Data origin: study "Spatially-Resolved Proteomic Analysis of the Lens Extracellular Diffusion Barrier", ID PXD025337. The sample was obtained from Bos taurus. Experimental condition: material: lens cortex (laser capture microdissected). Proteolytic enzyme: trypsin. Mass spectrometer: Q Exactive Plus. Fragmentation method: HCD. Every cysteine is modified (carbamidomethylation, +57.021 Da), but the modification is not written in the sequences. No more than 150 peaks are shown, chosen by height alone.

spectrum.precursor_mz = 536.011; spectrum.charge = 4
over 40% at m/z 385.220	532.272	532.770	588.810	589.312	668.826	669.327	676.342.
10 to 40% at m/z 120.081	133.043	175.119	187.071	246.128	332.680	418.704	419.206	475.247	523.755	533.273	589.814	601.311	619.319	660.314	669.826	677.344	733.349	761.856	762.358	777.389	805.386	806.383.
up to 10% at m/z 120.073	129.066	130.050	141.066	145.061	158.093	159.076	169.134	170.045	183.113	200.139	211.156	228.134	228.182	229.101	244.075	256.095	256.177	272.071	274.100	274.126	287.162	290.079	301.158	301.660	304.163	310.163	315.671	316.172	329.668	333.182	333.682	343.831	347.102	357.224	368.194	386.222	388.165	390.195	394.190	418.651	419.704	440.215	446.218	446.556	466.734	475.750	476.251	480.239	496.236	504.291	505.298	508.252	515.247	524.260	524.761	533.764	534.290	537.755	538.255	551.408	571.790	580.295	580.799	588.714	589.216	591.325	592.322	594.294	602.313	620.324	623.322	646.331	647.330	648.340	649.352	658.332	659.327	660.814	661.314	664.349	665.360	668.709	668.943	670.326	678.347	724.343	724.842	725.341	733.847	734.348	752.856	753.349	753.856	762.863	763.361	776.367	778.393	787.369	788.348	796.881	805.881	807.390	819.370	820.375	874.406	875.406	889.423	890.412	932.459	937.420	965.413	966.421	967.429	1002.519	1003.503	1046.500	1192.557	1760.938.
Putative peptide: RVEFSGECLNLGDRGFER
Probability correct: 0.99
Modified residues: only the fixed ones
Elemental formula: C90H141N29O30S
Backbone bonds with an ion: 14 of 17
Source protein: Beta-crystallin B1 (CRYBB1, P07318)
Organism: Bos taurus
Measured neutral mass: 2140.015 Da
Order not shown by the fragments: R1-V2, F4-S5, G15-F16
Fragment assignments: b2-17^2 (120.08); imm. C(cam) (133.04); SG internal (145.06); y1-17 (158.09); GE-28 internal (159.08); y1 (175.12); GE internal (187.07); LN-28 internal (200.14); LN internal (228.13); a2 (228.18); b2 (256.18); EC-18 internal (272.07); EC internal (290.08); b5-18^2 (301.16); b5-18^2+i (301.66); y2 (304.16); b5^2 (310.16); b6-18^2 (329.67); y5^2 (332.68); y5^2+i (333.18); y5^2+2i (333.68); GEC internal (347.10); a3 (357.22); b3-17 (368.19); b3 (385.22); b3+i (386.22); CLN internal (388.17); y6^2 (390.20); b7-18^2 (394.19); y7^2 (418.70); y7^2+i (419.21); y7^2+2i (419.70); y11^3 (446.22); y11^3+i (446.56); y8-17^2 (466.73); y8^2 (475.25); y8^2+i (475.75); y8^2+2i (476.25); y4 (508.25); y9-17^2 (523.76); y9-17^2+i (524.26); y9-17^2+2i (524.76); y9^2 (532.27); y9^2+i (532.77); y9^2+2i (533.27); y10-17^2 (580.30); y10-17^2+i (580.80); y10^2 (588.81); y10^2+i (589.31); y10^2+2i (589.81); a5 (591.33); b5-18 (601.31); b5-18+i (602.31); b5 (619.32); b5+i (620.32); y5-17 (647.33); b6-18 (658.33); y11-17^2 (660.31); y11-17^2+i (660.81); y11-17^2+2i (661.31); y5 (664.35); y11^2 (668.83); y11^2+i (669.33); y11^2+2i (669.83); y11^2+3i (670.33); b6 (676.34); b6+i (677.34); b6+2i (678.35); y12-18^2 (724.34); y12-18^2+i (724.84); y12-18^2+2i (725.34); y12^2 (733.35); y12^2+i (733.85); y12^2+2i (734.35); y13-18^2 (752.86); y13-17^2 (753.35); y13-17^2+i (753.86); y13^2 (761.86); y13^2+i (762.36); y13^2+2i (762.86); y13^2+3i (763.36); a7 (777.39); a7+i (778.39); b7-18 (787.37); b7 (805.39); b7+i (806.38); b7+2i (807.39); y7-17 (819.37); y7-17+i (820.38); y8-17 (932.46); a8 (937.42); b8 (965.41); b8+i (966.42); b8+2i (967.43); y9-17 (1046.50)